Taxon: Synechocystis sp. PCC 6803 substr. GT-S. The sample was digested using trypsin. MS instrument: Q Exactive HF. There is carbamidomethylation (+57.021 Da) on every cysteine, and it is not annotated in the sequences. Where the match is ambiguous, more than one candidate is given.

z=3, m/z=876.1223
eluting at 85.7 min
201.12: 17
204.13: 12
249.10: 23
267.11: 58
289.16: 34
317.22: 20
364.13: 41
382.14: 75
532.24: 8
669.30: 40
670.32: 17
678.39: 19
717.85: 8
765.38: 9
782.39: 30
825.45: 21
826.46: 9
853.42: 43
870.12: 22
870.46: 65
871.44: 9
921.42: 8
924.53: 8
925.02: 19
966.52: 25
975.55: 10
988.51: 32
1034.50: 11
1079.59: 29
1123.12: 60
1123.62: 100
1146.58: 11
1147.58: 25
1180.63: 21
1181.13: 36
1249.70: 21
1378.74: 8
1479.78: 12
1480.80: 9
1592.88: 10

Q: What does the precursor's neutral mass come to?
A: It is 2625.345 Da, since (m/z − 1.00728) × 3 gives that value.

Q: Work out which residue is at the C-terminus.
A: That is arginine (R).

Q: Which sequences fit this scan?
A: EHDPAQTAAILTEGILLALHQDNR (prob. 99%)

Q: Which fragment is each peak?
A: 1123.62: y21²⁺ isotope; 382.14: b3; 870.46: parent-NH3³⁺; 1123.12: y21²⁺; 267.11: b2; 853.42: y7; 364.13: b3-H2O; 669.30: y5; 1181.13: y22²⁺ isotope; 289.16: y2; 782.39: y6; 1079.59: y9; 966.52: y8; 1147.58: b11; 249.10: b2-H2O; 870.12: parent-H2O³⁺; 1249.70: y11; 1180.63: y22²⁺; 1479.78: y13; 1034.50: b10; 1592.88: y14; 717.85: b14²⁺; 921.42: b9; 532.24: y4; 924.53: y17²⁺; 1378.74: y12

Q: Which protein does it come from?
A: Probable cytosol aminopeptidase (pepA, P73971), residues 117 to 140.

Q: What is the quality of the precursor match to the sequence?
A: The m/z should be 876.1243 in theory, so the error is -2.3 ppm.

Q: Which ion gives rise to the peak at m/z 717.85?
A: m/z 717.85 represents b14²⁺, namely the first 14 residues (EHDPAQTAAILTEG), charge 2+.

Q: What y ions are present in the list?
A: y2, y4, y5, y6, y7, y8, y9, y11, y12, y13, y14, y17, y21 and y22.